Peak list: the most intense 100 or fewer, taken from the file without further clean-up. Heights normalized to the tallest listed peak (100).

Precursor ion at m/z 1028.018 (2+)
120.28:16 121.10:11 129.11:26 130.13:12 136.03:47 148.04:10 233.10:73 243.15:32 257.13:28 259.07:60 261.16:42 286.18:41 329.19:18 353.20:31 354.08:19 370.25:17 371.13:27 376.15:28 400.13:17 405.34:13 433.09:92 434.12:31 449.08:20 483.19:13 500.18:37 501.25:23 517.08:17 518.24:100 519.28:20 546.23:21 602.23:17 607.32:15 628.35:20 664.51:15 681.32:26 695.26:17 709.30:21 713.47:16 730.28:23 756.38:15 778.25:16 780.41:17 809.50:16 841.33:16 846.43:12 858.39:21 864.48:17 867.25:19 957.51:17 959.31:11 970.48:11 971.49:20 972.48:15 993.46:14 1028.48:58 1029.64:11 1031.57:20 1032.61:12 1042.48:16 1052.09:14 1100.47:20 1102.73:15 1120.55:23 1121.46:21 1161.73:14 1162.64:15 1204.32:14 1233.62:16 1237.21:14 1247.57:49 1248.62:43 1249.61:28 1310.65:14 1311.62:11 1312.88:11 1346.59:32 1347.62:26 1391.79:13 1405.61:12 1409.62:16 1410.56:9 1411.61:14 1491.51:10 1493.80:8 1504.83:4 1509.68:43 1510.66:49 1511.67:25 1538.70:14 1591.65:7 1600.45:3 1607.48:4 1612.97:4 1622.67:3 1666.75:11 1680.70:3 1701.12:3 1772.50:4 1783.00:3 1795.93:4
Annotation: 518.24 [y4], 433.09 [b4], 233.10 [a2], 259.07 [y2-H2O], 1247.57 [y11], 1510.66 [y13 iso1], 136.03 [immonium Y], 1509.68 [y13], 1248.62 [y11 iso1], 261.16 [b2], 500.18 [y4-H2O], 243.15 [b2-H2O], 1346.59 [y12], 434.12 [b4 iso1], 376.15 [b3], 1347.62 [y12 iso1], 681.32 [a6], 546.23 [b5], 709.30 [b6], 519.28 [y4 iso1], 1031.57 [y9], 780.41 [a7], 1409.62 [b13], 1310.65 [b12], 846.43 [y7], 1032.61 [y9 iso1], 1311.62 [b12 iso1], 148.04 [y1], 1410.56 [b13 iso1], 1622.67 [y14]
Possible identities:
1. FLDGIYVSEKGTVQQLEE (near certain, 99%)
Chemical formula: C92H143N21O32 | Calculated mass: 2054.0208 Da | Matched intensity: 47% | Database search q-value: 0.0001

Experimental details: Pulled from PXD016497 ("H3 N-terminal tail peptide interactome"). Organism(s): Xenopus laevis. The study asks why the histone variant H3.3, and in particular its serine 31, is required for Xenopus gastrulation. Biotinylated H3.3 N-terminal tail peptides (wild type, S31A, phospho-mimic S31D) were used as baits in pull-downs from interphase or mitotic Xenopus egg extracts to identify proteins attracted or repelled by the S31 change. Conditions of this sample: material: egg extract; extract: biotinylated H3.3 N-terminal tail peptide pull-down, streptavidin beads. Protease used: trypsin. For these measurements the instrument was Orbitrap Fusion and fragmentation was done by HCD. Expect fragment mass errors of up to 0.5 m/z.